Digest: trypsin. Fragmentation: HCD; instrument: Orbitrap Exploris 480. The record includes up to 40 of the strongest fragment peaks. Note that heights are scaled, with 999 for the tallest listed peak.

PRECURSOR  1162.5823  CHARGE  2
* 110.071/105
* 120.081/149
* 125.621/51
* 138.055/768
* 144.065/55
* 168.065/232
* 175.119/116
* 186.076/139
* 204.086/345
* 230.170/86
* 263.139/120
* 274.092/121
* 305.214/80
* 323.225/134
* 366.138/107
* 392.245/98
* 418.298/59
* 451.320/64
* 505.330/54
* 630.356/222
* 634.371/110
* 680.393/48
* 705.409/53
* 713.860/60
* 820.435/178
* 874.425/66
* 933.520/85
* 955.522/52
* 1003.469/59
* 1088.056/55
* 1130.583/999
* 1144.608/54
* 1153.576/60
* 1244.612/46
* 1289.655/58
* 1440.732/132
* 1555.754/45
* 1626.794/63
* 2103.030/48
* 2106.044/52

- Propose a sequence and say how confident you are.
  (tmtpro)-SLEADLM(ox)QLQ(deam)EDLAAAER
Estimated confidence: good, 95%

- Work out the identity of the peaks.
  175.119: y1 +R
630.356: y6
874.425: y8 +ED
1003.469: y9 +Q(deam)
1244.612: y11 +QL
392.245: b1 +(tmtpro)-S
505.330: b2 +L
634.371: b3 +E
705.409: b4 +A
820.435: b5 +D
933.520: b6 +L
1440.732: y13-CH4SO
1555.754: y14-CH4SO
1626.794: y15-CH4SO
1144.608: b8-CH4SO
1130.583: p-CH4SO++
1153.576: p-H2O++
305.214: cleaved tag

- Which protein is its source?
  Myosin-11 (MYH11, P35749), residues 1684 to 1701.

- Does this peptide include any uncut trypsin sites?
  The peptide contains none.

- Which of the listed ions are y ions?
  y1, y6, y8, y9 and y11.

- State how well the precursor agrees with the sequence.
  With a calculated m/z of 1162.5842, the error comes to -1.6 ppm.